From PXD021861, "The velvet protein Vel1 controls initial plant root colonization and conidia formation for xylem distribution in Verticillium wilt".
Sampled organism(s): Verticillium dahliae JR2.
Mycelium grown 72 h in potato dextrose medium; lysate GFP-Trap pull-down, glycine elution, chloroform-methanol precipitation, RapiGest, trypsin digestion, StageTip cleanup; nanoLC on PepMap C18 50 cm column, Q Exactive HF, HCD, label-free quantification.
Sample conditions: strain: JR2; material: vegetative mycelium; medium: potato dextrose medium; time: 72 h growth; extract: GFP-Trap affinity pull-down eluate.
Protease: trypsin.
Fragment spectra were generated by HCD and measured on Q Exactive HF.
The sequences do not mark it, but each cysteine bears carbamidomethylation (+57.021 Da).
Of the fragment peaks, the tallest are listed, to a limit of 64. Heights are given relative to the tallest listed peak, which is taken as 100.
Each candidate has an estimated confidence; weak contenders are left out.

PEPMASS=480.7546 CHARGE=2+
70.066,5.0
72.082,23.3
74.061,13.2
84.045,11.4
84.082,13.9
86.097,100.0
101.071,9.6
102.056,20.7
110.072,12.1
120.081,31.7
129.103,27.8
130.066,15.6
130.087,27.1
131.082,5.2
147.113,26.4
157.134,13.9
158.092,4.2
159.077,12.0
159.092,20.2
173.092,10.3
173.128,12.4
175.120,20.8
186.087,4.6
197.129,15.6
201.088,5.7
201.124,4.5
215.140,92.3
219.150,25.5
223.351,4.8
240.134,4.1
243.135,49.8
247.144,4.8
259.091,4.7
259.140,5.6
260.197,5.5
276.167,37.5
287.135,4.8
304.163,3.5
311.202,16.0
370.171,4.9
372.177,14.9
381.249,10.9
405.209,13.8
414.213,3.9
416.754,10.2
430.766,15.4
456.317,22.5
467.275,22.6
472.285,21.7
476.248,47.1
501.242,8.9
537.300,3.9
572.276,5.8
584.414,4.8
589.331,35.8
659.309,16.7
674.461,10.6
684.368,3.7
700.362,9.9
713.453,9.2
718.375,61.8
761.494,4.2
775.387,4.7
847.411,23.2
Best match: LEELAETR [99%]
Molecular formula: C40H69N11O16
Calculated monoisotopic mass: 959.4924 Da
Error: +2.4 ppm
Explained intensity: 52%
Protein match: ferroxidase (BJF96_g3960, A0AA45AMS2)
Location: 107-114
Peak assignments: 175.120 is y1, 276.167 is y2, 405.209 is y3, 476.248 is y4, 589.331 is y5, 718.375 is y6, 847.411 is y7, 243.135 is b2, 372.177 is b3, 158.092 is y1-NH3, 259.140 is y2-NH3, 700.362 is y6-H2O, 215.140 is a2, 173.092 is int AE-CO, 201.088 is int AE, 259.091 is int EE, 74.061 is immonium T, 84.045 is immonium E-H2O, 86.097 is immonium L/I, 102.056 is immonium E